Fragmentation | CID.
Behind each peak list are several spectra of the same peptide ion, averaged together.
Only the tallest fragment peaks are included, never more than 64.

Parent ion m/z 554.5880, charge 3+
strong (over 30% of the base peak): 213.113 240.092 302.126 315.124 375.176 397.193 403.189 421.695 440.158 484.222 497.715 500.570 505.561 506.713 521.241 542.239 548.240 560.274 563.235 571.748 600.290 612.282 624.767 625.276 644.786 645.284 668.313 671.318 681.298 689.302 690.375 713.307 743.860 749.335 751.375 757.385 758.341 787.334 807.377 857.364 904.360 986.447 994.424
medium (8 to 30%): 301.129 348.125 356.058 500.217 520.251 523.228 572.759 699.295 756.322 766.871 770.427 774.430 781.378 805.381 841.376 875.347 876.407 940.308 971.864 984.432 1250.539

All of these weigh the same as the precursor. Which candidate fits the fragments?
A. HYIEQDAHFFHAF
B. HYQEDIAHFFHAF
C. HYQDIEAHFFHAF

Answer: A (HYIEQDAHFFHAF).

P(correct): 99%
Peak annotations: 521.241 (y4); 668.313 (y5); 805.381 (y6); 403.189 (y6^2); 876.407 (y7); 624.767 (y10^2); 681.298 (y11^2); 301.129 (b2); 671.318 (b5); 857.364 (b7); 994.424 (b8); 497.715 (b8^2); 644.786 (b10^2); 713.307 (b11^2); 315.124 (internal-QDA); 625.276 (y10^2 13C); 645.284 (b10^2 13C)